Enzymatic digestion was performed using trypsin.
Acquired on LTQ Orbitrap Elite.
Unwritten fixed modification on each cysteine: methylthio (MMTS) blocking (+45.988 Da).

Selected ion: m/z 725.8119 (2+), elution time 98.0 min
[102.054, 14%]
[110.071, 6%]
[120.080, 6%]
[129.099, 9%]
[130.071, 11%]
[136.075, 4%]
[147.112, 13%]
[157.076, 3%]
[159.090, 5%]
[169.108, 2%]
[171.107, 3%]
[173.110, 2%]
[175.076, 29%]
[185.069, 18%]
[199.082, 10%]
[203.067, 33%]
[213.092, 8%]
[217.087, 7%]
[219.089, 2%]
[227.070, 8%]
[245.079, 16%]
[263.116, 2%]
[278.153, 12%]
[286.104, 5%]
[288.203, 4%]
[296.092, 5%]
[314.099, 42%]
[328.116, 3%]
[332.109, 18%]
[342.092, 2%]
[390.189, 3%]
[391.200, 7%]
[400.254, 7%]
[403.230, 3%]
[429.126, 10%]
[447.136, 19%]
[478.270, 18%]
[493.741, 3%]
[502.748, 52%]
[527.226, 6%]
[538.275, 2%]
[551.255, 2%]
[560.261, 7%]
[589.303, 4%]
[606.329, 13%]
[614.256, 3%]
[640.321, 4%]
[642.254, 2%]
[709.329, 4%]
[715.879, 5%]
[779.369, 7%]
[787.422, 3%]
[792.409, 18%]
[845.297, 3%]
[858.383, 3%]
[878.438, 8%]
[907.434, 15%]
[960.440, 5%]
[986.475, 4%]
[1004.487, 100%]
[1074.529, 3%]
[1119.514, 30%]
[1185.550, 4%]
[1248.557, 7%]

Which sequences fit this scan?
DSEDPDWQSLMK
Match probability: 0.99
Next best: none

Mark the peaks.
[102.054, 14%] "Imm-E"
[110.071, 6%] "?"
[120.080, 6%] "?"
[129.099, 9%] "?"
[130.071, 11%] "?"
[136.075, 4%] "?"
[147.112, 13%] "y1"
[157.076, 3%] "?"
[159.090, 5%] "Imm-W"
[169.108, 2%] "?"
[171.107, 3%] "?"
[173.110, 2%] "?"
[175.076, 29%] "?"
[185.069, 18%] "?"
[199.082, 10%] "?"
[203.067, 33%] "b2"
[213.092, 8%] "?"
[217.087, 7%] "?"
[219.089, 2%] "?"
[227.070, 8%] "?"
[245.079, 16%] "int. ED"
[263.116, 2%] "?"
[278.153, 12%] "y2"
[286.104, 5%] "?"
[288.203, 4%] "?"
[296.092, 5%] "?"
[314.099, 42%] "b3-H2O"
[328.116, 3%] "int. DPD"
[332.109, 18%] "b3"
[342.092, 2%] "?"
[390.189, 3%] "?"
[391.200, 7%] "?"
[400.254, 7%] "?"
[403.230, 3%] "?"
[429.126, 10%] "b4-H2O"
[447.136, 19%] "b4"
[478.270, 18%] "y4"
[493.741, 3%] "y8-H2O^2"
[502.748, 52%] "y8^2"
[527.226, 6%] "int. PDWQ"
[538.275, 2%] "?"
[551.255, 2%] "y9-H2O^2"
[560.261, 7%] "y9^2"
[589.303, 4%] "y5-NH3"
[606.329, 13%] "y5"
[614.256, 3%] "int. PDWQS"
[640.321, 4%] "?"
[642.254, 2%] "?"
[709.329, 4%] "?"
[715.879, 5%] "?"
[779.369, 7%] "?"
[787.422, 3%] "?"
[792.409, 18%] "y6"
[845.297, 3%] "b7"
[858.383, 3%] "?"
[878.438, 8%] "?"
[907.434, 15%] "y7"
[960.440, 5%] "?"
[986.475, 4%] "y8-H2O"
[1004.487, 100%] "y8"
[1074.529, 3%] "?"
[1119.514, 30%] "y9"
[1185.550, 4%] "?"
[1248.557, 7%] "y10"

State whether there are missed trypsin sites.
Missed sites: 0.

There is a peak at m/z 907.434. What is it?
m/z 907.434 is assigned as y7, that is, the last 7 residues (DWQSLMK), charge 1+.